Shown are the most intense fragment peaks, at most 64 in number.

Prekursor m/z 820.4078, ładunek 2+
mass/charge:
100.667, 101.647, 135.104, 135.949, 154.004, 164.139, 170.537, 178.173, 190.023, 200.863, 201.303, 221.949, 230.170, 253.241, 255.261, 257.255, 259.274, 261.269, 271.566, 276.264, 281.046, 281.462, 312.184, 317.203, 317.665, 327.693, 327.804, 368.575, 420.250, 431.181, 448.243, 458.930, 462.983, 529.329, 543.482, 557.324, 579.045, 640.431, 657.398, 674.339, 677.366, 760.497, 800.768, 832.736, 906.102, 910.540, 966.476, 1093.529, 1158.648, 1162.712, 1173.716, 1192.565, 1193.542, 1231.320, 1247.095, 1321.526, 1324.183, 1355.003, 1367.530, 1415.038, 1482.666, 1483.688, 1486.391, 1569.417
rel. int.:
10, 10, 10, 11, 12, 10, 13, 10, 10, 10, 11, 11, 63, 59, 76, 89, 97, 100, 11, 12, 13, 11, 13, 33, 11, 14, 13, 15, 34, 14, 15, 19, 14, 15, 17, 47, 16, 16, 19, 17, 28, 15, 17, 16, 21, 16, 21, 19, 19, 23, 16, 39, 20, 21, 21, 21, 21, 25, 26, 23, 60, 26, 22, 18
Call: [TMT6plex]-SMPEMASGEDK[TMT6plex], strong, 90%
Modified residues: a TMT 6/10/11-plex tag on the N-terminus and a TMT 6/10/11-plex tag on K11 | Molecular formula: C62[13C]8H116N14[15N]2O24S2 | Calculated mass: 1638.7999 Da | Bonds covered: 4 of 10
Ion assignments:
230.170	tag ion
317.203	b1
420.250	a2
448.243	b2
674.339	b4
677.366	y4
966.476	y7
1192.565	y9

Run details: In terms of species, the sample is from Mytilus galloprovincialis. Experimental condition: run type: fraction series; material: gills; mixed conditions: control, solvent control (acetone) and TDCPP 10 µg/L at 7 and 28 days; extract: high pH reversed-phase peptide fraction; fraction: fraction 3. The protease here was trypsin. Acquisition instrument: LTQ Orbitrap Elite.